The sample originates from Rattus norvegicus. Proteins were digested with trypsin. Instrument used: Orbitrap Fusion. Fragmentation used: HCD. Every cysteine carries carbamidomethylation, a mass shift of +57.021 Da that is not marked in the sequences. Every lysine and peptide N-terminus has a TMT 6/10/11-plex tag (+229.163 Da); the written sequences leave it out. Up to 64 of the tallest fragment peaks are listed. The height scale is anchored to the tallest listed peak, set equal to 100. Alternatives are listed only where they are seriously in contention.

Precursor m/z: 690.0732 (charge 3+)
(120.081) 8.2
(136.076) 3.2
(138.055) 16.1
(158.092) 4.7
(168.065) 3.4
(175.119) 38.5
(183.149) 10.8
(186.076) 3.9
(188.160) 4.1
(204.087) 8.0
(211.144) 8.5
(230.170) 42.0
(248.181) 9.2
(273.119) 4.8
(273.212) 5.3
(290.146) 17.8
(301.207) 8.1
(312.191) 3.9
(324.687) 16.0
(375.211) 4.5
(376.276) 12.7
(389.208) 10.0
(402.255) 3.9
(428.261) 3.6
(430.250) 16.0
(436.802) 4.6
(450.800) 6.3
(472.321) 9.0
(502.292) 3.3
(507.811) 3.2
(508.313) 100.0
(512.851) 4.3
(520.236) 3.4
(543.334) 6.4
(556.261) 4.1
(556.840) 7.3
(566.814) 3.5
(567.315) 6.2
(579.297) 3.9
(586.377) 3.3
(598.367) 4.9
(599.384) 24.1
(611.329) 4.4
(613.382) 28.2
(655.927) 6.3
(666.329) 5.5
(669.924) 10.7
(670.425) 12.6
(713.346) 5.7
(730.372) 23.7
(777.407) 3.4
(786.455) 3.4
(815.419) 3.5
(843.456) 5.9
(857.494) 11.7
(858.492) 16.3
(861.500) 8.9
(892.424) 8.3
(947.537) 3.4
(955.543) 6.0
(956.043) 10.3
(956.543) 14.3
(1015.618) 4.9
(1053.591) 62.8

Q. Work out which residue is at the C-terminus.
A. R, that is, arginine.

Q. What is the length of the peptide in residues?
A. Its length is 14 residues.

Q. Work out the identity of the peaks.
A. y1 at 175.119, y2 at 290.146, y4 at 520.236, y6 at 730.372, y7 at 843.456, y8 at 956.543, y9 at 1053.591, b1 at 301.207, b2 at 430.250, b3 at 543.334, b4++ at 450.800, b5 at 1015.618, b5++ at 508.313, b6++ at 556.840, b7++ at 613.382, b8++ at 669.924, y1-NH3 at 158.092, y2-NH3 at 273.119, y6-NH3 at 713.346, a1 at 273.212, a2 at 402.255, int. PL-CO at 183.149, int. PL at 211.144, int. PLT at 312.191, int. PLTED at 556.261, int. LKD at 586.377, intact tag at 230.170, b8++ 13C at 670.425

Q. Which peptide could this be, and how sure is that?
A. AELKDPLLPLTEDR, probability 0.99

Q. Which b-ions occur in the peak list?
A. b1, b2, b3, b4, b5, b6, b7 and b8.

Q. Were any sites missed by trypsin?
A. Number missed: 1, directly after K4.